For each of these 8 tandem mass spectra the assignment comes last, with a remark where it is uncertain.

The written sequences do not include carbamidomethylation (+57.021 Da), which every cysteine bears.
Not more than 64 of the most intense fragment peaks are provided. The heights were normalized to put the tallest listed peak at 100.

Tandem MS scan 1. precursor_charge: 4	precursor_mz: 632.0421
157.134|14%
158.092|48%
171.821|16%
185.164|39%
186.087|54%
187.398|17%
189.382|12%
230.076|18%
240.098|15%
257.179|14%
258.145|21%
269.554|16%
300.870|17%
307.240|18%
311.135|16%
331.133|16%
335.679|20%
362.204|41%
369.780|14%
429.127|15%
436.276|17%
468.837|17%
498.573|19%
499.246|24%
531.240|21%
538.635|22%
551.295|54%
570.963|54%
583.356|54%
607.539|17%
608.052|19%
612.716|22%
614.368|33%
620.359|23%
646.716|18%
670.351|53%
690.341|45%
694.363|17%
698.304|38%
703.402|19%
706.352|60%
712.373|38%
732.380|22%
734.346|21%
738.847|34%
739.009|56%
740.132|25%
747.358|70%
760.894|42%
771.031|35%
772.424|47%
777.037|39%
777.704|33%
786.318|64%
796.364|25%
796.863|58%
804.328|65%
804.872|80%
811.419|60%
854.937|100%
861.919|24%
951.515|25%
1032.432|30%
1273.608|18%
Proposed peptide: none found

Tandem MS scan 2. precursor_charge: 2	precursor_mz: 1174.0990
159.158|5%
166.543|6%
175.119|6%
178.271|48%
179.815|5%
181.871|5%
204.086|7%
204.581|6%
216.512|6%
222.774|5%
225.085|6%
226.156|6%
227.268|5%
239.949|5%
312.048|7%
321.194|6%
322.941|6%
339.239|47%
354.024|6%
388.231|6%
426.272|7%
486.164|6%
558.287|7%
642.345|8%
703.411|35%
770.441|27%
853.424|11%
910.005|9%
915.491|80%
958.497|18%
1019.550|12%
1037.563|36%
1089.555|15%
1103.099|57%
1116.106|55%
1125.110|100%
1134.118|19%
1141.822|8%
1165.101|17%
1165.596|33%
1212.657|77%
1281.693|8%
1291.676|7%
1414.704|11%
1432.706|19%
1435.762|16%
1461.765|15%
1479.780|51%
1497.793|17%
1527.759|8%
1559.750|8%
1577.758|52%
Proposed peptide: unidentified

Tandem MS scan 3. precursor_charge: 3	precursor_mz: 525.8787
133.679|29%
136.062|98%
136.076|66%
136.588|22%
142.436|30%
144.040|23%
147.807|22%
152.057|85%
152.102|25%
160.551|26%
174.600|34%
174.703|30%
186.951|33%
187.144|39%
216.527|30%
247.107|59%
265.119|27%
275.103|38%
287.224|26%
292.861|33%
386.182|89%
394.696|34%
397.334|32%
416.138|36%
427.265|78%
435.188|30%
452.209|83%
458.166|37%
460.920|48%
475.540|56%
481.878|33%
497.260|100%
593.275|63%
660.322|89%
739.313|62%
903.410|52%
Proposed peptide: not identified

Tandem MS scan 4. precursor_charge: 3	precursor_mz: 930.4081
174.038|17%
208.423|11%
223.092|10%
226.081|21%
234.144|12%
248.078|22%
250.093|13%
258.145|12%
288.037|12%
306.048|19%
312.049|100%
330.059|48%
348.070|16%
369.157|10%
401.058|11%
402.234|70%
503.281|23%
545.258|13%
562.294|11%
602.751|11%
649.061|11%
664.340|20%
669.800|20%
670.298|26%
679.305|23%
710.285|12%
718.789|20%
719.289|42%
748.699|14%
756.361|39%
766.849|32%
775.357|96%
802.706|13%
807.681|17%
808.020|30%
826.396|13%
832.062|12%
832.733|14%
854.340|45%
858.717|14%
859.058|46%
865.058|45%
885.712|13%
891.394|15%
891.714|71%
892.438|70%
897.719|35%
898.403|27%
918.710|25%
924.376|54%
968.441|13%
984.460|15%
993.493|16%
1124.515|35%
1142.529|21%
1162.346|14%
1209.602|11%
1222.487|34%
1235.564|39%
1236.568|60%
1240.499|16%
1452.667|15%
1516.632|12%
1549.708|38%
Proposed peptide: unknown

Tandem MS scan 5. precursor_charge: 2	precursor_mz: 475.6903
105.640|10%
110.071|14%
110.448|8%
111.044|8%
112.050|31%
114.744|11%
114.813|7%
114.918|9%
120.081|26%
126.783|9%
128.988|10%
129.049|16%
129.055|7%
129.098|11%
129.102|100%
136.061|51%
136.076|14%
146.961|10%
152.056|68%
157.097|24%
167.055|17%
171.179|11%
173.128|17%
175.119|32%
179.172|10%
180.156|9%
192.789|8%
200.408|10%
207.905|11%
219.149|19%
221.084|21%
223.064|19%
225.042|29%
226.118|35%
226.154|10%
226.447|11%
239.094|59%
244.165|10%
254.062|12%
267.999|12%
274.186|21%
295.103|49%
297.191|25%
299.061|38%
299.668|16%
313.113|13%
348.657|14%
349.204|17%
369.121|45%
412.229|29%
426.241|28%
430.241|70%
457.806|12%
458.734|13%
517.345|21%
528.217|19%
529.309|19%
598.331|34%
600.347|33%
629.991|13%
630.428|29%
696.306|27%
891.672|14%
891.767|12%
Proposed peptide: GVS(+79.97)VSS(+79.97)VR 55% / GVS(+79.97)VS(+79.97)SVR 45%
Same sequence; the site is what is uncertain.
Fragment annotation under the best match:
105.640|10% = unknown
110.071|14% = unknown
110.448|8% = unknown
111.044|8% = unknown
112.050|31% = unknown
114.744|11% = unknown
114.813|7% = unknown
114.918|9% = unknown
120.081|26% = unknown
126.783|9% = unknown
128.988|10% = unknown
129.049|16% = unknown
129.055|7% = unknown
129.098|11% = unknown
129.102|100% = a_2
136.061|51% = unknown
136.076|14% = unknown
146.961|10% = unknown
152.056|68% = unknown
157.097|24% = b_2
167.055|17% = unknown
171.179|11% = unknown
173.128|17% = unknown
175.119|32% = y_1
179.172|10% = unknown
180.156|9% = unknown
192.789|8% = unknown
200.408|10% = unknown
207.905|11% = unknown
219.149|19% = unknown
221.084|21% = unknown
223.064|19% = unknown
225.042|29% = unknown
226.118|35% = b_3-H3PO4
226.154|10% = unknown
226.447|11% = unknown
239.094|59% = unknown
244.165|10% = unknown
254.062|12% = unknown
267.999|12% = unknown
274.186|21% = y_2
295.103|49% = unknown
297.191|25% = unknown
299.061|38% = unknown
299.668|16% = unknown
313.113|13% = unknown
348.657|14% = y_6-H3PO4^2+
349.204|17% = unknown
369.121|45% = unknown
412.229|29% = b_5-H3PO4
426.241|28% = unknown
430.241|70% = y_4-H3PO4
457.806|12% = unknown
458.734|13% = unknown
517.345|21% = unknown
528.217|19% = y_4
529.309|19% = y_5-H3PO4
598.331|34% = unknown
600.347|33% = unknown
629.991|13% = unknown
630.428|29% = unknown
696.306|27% = y_6-H3PO4
891.672|14% = unknown
891.767|12% = unknown

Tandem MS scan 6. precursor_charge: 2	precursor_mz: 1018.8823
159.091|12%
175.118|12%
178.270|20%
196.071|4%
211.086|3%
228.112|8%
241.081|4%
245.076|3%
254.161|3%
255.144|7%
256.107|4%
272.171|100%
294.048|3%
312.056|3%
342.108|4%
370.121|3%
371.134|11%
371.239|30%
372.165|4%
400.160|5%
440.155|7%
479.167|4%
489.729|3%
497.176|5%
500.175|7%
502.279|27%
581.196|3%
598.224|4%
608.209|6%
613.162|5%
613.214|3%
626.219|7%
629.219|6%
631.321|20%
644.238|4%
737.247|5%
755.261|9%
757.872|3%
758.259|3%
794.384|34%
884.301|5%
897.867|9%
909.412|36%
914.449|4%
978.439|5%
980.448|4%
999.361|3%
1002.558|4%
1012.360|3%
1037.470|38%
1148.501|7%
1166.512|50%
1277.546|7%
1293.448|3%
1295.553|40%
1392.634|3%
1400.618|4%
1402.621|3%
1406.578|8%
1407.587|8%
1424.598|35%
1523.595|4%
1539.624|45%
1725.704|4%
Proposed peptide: GSS(+79.97)WDEEEQDYEMVPR 80% / GS(+79.97)SWDEEEQDYEMVPR 20%
Same sequence; the site is what is uncertain.
Fragment annotation under the best match:
159.091|12% = imm. W
175.118|12% = y_1
178.270|20% = unknown
196.071|4% = unknown
211.086|3% = unknown
228.112|8% = unknown
241.081|4% = unknown
245.076|3% = DE internal
254.161|3% = y_2-H2O
255.144|7% = y_2-NH3
256.107|4% = unknown
272.171|100% = y_2
294.048|3% = b_3-H2O
312.056|3% = b_3
342.108|4% = unknown
370.121|3% = unknown
371.134|11% = unknown
371.239|30% = y_3
372.165|4% = unknown
400.160|5% = b_4-H3PO4
440.155|7% = unknown
479.167|4% = unknown
489.729|3% = unknown
497.176|5% = unknown
500.175|7% = unknown
502.279|27% = y_4
581.196|3% = unknown
598.224|4% = unknown
608.209|6% = unknown
613.162|5% = b_5
613.214|3% = unknown
626.219|7% = unknown
629.219|6% = unknown
631.321|20% = y_5
644.238|4% = unknown
737.247|5% = unknown
755.261|9% = unknown
757.872|3% = unknown
758.259|3% = unknown
794.384|34% = y_6
884.301|5% = unknown
897.867|9% = y_14-H3PO4^2+
909.412|36% = y_7
914.449|4% = unknown
978.439|5% = unknown
980.448|4% = unknown
999.361|3% = unknown
1002.558|4% = unknown
1012.360|3% = unknown
1037.470|38% = y_8
1148.501|7% = y_9-H2O
1166.512|50% = y_9
1277.546|7% = y_10-H2O
1293.448|3% = unknown
1295.553|40% = y_10
1392.634|3% = unknown
1400.618|4% = unknown
1402.621|3% = unknown
1406.578|8% = y_11-H2O
1407.587|8% = y_11-H2O isotope
1424.598|35% = y_11
1523.595|4% = unknown
1539.624|45% = y_12
1725.704|4% = y_13

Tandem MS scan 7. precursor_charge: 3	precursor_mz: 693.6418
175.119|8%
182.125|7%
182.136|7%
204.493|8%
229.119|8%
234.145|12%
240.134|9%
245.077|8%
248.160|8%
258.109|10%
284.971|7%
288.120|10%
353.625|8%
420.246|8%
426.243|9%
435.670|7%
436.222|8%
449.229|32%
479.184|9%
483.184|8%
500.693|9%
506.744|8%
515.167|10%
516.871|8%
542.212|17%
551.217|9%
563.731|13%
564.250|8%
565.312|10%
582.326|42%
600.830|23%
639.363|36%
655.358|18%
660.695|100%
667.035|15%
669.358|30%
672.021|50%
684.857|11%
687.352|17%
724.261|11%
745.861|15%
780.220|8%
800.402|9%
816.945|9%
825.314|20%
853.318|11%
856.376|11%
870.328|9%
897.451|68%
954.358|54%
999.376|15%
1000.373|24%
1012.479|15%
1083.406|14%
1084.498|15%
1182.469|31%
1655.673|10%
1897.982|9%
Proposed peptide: RSS(+79.97)IDADELDPMSPGPPSK 50% / RS(+79.97)SIDADELDPMSPGPPSK 45%
Same sequence; the site is what is uncertain.
Fragment annotation under the best match:
175.119|8% = unknown
182.125|7% = unknown
182.136|7% = unknown
204.493|8% = unknown
229.119|8% = unknown
234.145|12% = y_2
240.134|9% = unknown
245.077|8% = unknown
248.160|8% = unknown
258.109|10% = unknown
284.971|7% = unknown
288.120|10% = unknown
353.625|8% = unknown
420.246|8% = unknown
426.243|9% = b_4-H3PO4
435.670|7% = unknown
436.222|8% = PGPPS internal
449.229|32% = y_9^2+
479.184|9% = unknown
483.184|8% = unknown
500.693|9% = unknown
506.744|8% = y_10^2+
515.167|10% = unknown
516.871|8% = unknown
542.212|17% = unknown
551.217|9% = unknown
563.731|13% = unknown
564.250|8% = unknown
565.312|10% = unknown
582.326|42% = y_6
600.830|23% = unknown
639.363|36% = unknown
655.358|18% = unknown
660.695|100% = unknown
667.035|15% = unknown
669.358|30% = y_7
672.021|50% = unknown
684.857|11% = unknown
687.352|17% = unknown
724.261|11% = unknown
745.861|15% = unknown
780.220|8% = unknown
800.402|9% = y_8
816.945|9% = unknown
825.314|20% = b_7
853.318|11% = unknown
856.376|11% = b_8-H3PO4
870.328|9% = unknown
897.451|68% = y_9
954.358|54% = b_8
999.376|15% = unknown
1000.373|24% = unknown
1012.479|15% = y_10
1083.406|14% = unknown
1084.498|15% = b_10-H3PO4
1182.469|31% = b_10
1655.673|10% = unknown
1897.982|9% = unknown

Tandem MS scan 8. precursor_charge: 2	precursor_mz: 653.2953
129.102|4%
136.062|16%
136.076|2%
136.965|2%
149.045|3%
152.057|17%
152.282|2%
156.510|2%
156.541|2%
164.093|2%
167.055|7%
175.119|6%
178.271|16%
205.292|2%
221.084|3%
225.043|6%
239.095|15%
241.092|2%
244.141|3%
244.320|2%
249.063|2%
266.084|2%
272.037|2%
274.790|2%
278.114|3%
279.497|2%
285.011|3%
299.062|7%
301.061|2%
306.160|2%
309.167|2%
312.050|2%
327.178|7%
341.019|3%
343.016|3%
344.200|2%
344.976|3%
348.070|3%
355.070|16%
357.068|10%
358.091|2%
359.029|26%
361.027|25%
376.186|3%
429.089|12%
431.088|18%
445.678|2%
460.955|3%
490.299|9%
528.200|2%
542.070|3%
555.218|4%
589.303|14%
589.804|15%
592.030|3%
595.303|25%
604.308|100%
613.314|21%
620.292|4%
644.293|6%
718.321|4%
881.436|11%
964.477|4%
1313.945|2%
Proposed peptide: no reliable match

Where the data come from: The study covers Saccharomyces cerevisiae and Homo sapiens. Measured on Orbitrap Fusion Lumos.